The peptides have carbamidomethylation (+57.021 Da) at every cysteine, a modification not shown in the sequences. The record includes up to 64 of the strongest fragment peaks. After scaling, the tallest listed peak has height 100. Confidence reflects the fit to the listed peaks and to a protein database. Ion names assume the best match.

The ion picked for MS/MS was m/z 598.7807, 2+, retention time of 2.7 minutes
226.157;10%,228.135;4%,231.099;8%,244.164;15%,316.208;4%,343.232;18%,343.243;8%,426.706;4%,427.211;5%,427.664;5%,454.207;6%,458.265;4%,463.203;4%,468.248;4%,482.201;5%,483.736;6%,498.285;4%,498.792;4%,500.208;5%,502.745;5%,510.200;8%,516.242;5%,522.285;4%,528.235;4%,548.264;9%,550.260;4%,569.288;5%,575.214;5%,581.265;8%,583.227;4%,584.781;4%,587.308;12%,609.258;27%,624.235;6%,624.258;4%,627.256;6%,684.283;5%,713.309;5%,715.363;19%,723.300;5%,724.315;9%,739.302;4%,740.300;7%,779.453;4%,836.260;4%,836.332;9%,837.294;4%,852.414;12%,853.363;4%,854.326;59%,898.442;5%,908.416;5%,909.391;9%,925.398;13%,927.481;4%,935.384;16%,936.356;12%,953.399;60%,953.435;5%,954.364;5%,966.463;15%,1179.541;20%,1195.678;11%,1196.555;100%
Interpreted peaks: 244.16 [y2], 343.23 [y3], 458.27 [y4], 587.31 [y5], 715.36 [y6], 852.41 [y7], 426.71 [y7++], 966.46 [y8], 483.74 [y8++], 548.26 [y9++], 231.10 [b2], 482.20 [b4], 739.30 [b6], 854.33 [b7], 427.66 [b7++], 953.40 [b8], 226.16 [y2-H2O], 569.29 [y5-H2O], 836.33 [b7-H2O], 837.29 [b7-NH3], 935.38 [b8-H2O], 936.36 [b8-NH3], 454.21 [a4], 925.40 [a8], 1196.56 [p]
Candidates, best first:
1. TENHQEDVPK: confident
Modified residues: none
Elemental formula: C49H77N15O20
Calculated monoisotopic mass: 1195.5469 Da
Share of listed intensity explained: 64%
Order not fixed by the main ion series: P9-K10

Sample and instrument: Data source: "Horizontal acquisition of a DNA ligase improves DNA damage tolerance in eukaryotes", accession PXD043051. The sample originates from Adineta vaga. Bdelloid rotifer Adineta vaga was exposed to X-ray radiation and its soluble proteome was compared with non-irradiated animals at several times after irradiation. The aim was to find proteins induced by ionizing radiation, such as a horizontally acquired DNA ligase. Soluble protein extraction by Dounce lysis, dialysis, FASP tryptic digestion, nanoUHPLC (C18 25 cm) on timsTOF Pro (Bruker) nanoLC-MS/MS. Sample details: material: whole animal soluble protein extract. Digest: trypsin. Run on timsTOF Pro.